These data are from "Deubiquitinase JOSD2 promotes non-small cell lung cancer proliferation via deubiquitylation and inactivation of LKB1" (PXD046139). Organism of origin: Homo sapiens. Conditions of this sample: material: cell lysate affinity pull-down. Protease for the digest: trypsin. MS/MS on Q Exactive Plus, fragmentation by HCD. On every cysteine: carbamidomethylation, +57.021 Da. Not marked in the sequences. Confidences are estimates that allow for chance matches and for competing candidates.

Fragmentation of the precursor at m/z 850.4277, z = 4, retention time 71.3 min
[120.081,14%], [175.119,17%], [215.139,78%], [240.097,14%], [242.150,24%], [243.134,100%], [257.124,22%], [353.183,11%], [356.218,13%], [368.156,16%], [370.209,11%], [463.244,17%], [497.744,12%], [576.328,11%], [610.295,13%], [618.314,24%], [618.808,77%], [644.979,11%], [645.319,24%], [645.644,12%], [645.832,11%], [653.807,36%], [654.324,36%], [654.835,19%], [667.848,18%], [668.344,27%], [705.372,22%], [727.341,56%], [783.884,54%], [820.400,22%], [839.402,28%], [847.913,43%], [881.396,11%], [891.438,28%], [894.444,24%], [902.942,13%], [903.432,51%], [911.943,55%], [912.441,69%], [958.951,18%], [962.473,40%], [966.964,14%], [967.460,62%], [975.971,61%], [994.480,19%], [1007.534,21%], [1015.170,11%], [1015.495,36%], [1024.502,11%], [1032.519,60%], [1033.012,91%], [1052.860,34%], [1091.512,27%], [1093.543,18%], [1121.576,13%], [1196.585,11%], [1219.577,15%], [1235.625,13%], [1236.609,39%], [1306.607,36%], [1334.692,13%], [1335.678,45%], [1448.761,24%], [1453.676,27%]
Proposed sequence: LELCAVHALNN[+0.9840]VLQQQLFSQEAADEICKR
Confidence: 60%
Not ruled out: LELCAVHALNNVLQQQLFSQEAADEICKR via the M+1 peak (prob. 15%); LELCAVHALN[+0.9840]NVLQQQLFSQEAADEICKR (prob. 10%)
Source protein: Josephin-2 (JOSD2, Q8TAC2); Position in protein: 21-49; Protein's organism: Homo sapiens
Peaks accounted for for the first candidate: 120.081 [imm. F]; 175.119 [y1]; 215.139 [a2]; 242.150 [internal LQ]; 243.134 [b2]; 257.124 [internal QQ]; 356.218 [b3]; 370.209 [internal LQQ]; 463.244 [y3]; 576.328 [y4]; 610.295 [y10++]; 618.808 [b11++]; 653.807 [y11++]; 668.344 [b12++]; 705.372 [y5]; 727.341 [y12++]; 783.884 [y13++]; 820.400 [y6]; 839.402 [y14-NH3++]; 847.913 [y14++]; 891.438 [y7]; 894.444 [b8]; 902.942 [y15-H2O++]; 903.432 [y15-NH3++]; 911.943 [y15++]; 912.441 [y15++ isotope]; 962.473 [y8]; 966.964 [y16-H2O++]; 967.460 [y16-NH3++]; 975.971 [y16++]; 1007.534 [b9]; 1015.170 [y26+++]; 1032.519 [y17++]; 1033.012 [y17++ isotope]; 1052.860 [y27+++]; 1091.512 [y9]; 1121.576 [b10]; 1196.585 [y20++]; 1219.577 [y10]; 1236.609 [b11]; 1306.607 [y11]; 1335.678 [b12]; 1448.761 [b13]; 1453.676 [y12]